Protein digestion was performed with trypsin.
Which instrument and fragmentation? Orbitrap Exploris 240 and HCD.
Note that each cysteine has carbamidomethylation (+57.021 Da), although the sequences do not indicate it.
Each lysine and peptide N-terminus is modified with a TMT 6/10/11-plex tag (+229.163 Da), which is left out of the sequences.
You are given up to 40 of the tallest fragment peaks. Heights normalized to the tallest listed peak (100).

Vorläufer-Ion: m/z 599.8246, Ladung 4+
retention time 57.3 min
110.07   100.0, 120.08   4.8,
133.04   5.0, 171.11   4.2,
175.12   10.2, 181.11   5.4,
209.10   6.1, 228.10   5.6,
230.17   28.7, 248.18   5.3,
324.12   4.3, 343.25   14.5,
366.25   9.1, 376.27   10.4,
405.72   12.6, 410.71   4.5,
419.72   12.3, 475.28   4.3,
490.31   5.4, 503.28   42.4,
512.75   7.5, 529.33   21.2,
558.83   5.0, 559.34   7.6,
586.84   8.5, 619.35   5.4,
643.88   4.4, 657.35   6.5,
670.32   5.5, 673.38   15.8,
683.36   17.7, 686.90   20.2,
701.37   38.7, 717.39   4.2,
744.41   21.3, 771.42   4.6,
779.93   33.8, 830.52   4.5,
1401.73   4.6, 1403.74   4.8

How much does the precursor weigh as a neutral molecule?
Subtract 1.00728 from the m/z and multiply the result by 4: 2395.269 Da.

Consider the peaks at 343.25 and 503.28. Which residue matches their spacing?
Subtraction gives 160.03, which matches the residue mass of cysteine (C) with carbamidomethylation (160.03).

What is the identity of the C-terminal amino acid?
R (arginine).

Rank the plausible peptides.
LCPTHADSLN(deam)NLANIKR (secure, 98%)

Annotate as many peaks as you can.
imm H at 110.07, imm C(cam) at 133.04, y1 at 175.12, int(HA-28) at 181.11, int(HA) at 209.10, cleaved tag at 230.17, int(HAD) at 324.12, b1 at 343.25, b5-18^2+ at 410.71, b5^2+ at 419.72, a2 at 475.28, b2 at 503.28, b7^2+ at 512.75, y7^2+ at 529.33, y8^2+ at 586.84, b10^2+ at 670.32, a4 at 673.38, b4-18 at 683.36, y10^2+ at 686.90, b4 at 701.37, y11^2+ at 744.41, y12-17^2+ at 771.42, y12^2+ at 779.93, y5 at 830.52